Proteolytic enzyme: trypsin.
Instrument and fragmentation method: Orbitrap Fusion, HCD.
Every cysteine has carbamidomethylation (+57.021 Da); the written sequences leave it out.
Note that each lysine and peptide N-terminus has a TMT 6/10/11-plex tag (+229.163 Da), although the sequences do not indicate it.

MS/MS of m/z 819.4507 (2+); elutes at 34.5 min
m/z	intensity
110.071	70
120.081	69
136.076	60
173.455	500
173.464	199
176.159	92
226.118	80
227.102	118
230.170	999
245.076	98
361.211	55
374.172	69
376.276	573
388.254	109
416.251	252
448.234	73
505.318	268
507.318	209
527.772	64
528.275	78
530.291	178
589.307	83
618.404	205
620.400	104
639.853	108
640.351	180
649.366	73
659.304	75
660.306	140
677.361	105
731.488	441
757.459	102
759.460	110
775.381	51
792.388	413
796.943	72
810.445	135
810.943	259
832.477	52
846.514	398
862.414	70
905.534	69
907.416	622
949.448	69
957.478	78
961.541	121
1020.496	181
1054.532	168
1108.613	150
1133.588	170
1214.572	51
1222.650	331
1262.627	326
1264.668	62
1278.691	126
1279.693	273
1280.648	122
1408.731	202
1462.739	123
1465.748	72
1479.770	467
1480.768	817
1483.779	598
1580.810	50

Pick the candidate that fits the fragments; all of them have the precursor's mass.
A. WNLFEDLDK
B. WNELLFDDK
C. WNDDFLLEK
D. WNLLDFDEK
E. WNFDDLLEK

Candidate E.

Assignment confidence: 99%
Assignments:
mz,ion
120.081,imm. F
230.170,whole tag
376.276,y1
388.254,a1
416.251,b1
505.318,y2
530.291,b2
618.404,y3
649.366,a3
677.361,b3
731.488,y4
792.388,b4
810.445,prec-H2O++
810.943,prec-NH3++
846.514,y5
907.416,b5
961.541,y6
1020.496,b6
1108.613,y7
1133.588,b7
1222.650,y8
1262.627,b8